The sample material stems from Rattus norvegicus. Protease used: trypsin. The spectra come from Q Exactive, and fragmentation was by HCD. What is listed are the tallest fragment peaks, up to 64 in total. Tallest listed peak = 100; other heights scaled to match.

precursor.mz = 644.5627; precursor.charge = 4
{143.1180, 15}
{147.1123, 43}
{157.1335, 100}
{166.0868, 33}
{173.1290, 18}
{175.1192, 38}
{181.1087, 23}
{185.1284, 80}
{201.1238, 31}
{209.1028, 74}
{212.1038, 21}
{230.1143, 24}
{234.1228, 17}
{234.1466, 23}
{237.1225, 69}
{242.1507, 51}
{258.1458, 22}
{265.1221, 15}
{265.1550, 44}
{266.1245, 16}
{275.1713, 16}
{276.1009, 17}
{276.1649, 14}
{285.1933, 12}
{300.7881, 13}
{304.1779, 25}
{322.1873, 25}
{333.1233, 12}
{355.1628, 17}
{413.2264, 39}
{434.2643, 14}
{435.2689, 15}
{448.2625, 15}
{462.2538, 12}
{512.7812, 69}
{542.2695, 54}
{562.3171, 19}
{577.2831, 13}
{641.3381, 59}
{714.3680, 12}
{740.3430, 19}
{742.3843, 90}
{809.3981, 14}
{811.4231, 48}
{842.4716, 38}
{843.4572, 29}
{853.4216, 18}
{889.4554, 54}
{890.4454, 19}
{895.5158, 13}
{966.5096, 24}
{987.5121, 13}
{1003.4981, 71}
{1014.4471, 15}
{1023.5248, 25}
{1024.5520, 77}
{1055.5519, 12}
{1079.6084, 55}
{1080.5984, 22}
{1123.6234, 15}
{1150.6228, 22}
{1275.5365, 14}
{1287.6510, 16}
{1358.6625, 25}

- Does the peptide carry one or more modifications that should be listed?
  Yes, the peptide has oxidation on M7.

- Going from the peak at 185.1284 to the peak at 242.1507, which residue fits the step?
  Between the peaks lies a gap of 57.0223, matching glycine (G), for which the residue mass is 57.0215.

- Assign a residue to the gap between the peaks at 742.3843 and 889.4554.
  Gap: 147.0711 | Match: phenylalanine (F) | Residue mass: 147.0684

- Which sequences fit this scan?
  LAGATYM[+15.9949]DIHQAGGGINFTVEHTR
Assignment confidence: very high

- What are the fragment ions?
  175.1192 y1 +R, 276.1649 y2 +T, 413.2264 y3 +H, 542.2695 y4 +E, 641.3381 y5 +V, 742.3843 y6 +T, 889.4554 y7 +F, 1003.4981 y8 +N, 1287.6510 y12, 185.1284 b2 +LA, 242.1507 b3 +G, 157.1335 a2, 212.1038 int GAT-H2O, 230.1143 int GAT
Further peaks fit a co-eluting peptide: HALIIYDDLSK, charge 2, m/z 644.35; its peaks: 147.1123 y1, 209.1028 b2, 234.1466 y2, 322.1873 b3, 435.2689 b4, 462.2538 y4, 577.2831 y5, 740.3430 y6